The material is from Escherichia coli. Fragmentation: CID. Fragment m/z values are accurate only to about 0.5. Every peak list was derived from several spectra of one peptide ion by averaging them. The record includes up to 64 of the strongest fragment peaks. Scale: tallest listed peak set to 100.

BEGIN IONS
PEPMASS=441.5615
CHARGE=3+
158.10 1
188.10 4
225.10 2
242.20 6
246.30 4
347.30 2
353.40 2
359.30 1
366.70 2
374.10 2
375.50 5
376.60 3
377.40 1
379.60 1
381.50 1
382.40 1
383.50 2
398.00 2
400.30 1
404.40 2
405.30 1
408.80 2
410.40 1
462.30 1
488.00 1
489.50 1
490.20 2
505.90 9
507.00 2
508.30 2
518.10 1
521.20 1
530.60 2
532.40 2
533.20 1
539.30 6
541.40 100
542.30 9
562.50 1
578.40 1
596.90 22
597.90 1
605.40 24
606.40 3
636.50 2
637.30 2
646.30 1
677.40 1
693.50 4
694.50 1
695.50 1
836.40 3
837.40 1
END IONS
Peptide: IQASGYGRDEVK
Confidence: 0.99
Alternative assignments: none close
Mods: none; Molecular formula: C56H91N17O20; Intensity explained: 60%; Source protein: Acetolactate synthase isozyme 3 small subunit (ilvH, P00894)
Labelled peaks: 541.40 y10²⁺, 605.40 y11²⁺, 505.90 y9²⁺, 242.20 b2, 539.30 b10²⁺, 375.50 y3, 246.30 y2, 532.40 y10-H2O²⁺